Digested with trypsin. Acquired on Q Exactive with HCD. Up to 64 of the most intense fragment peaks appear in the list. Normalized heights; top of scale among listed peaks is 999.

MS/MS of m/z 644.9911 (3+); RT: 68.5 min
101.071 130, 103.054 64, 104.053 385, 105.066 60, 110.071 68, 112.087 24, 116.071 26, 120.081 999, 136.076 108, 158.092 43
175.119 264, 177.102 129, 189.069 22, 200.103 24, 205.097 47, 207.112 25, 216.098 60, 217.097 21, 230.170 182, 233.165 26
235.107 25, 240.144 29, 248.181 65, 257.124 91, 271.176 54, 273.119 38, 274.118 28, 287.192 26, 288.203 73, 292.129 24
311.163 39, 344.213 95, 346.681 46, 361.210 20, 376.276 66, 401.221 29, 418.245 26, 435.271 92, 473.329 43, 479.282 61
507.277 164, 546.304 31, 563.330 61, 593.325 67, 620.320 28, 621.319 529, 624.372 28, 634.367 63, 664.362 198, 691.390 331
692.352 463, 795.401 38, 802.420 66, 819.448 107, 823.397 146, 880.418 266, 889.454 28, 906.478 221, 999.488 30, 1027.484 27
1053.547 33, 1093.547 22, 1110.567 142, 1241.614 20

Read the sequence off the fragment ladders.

Precursor record: m/z 644.9911 | charge 3+ | neutral mass 1931.951 Da.

y-ion series, C-terminus onward, starting at 19.018 (water plus a proton):
y1 175.119: +156.101 = R
y2 288.203: +113.084 = L/I
y3 435.271: +147.068 = F
y4 563.330: +128.059 = Q
y5 634.367: +71.037 = A
y6 691.390: +57.023 = G
y7 819.448: +128.058 = Q
y8 906.478: +87.030 = S
y9 1053.547: +147.069 = F
y10 1110.567: +57.020 = G
y11 1241.614: +131.047 = M
What remains between the final y ion and the whole peptide (MH+)? 691.34 = an open gap

b-ion series, N-terminus onward, starting at 1.007 (a proton):
b1 287.192: +286.185 = G with the terminal +229.16
b2 344.213: +57.021 = G
b3 507.277: +163.064 = Y
b4 621.319: +114.042 = N
b5 692.352: +71.033 = A
b6 823.397: +131.045 = M
b7 880.418: +57.021 = G
b8 1027.484: +147.066 = F

The matching peptide is [TMT6plex]-GGYNAMGFSQGAQFLR; 1931.952 Da is its calculated mass. Caveat: nothing in these steps tells L from I.

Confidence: very high
Assigned peaks:
y_1 175.119
y_2 288.203
y_3 435.271
y_4 563.330
y_5 634.367
y_6 691.390
y_7 819.448
y_8 906.478
y_9 1053.547
y_10 1110.567
y_11 1241.614
b_1 287.192
b_2 344.213
b_3 507.277
b_4 621.319
b_5 692.352
b_6 823.397
b_7 880.418
b_8 1027.484
y_1-17 158.092
y_2-17 271.176
y_3-17 418.245
y_4-17 546.304
y_7-17 802.420
y_8-17 889.454
y_10-17 1093.547
a_3 479.282
a_4 593.325
a_5 664.362
a_6 795.401
a_8 999.488
int GF-28 177.102
int MG 189.069
int AQ 200.103
int GF 205.097
int FS-28 207.112
int SQ 216.098
int FS-18 217.097
int FS 235.107
int QGA 257.124
int SQG 273.119
int GFS-18 274.118
int GFS 292.129
imm. Q 101.071
imm. M 104.053
imm. R-17 112.087
imm. F 120.081
imm. Y 136.076
intact tag 230.170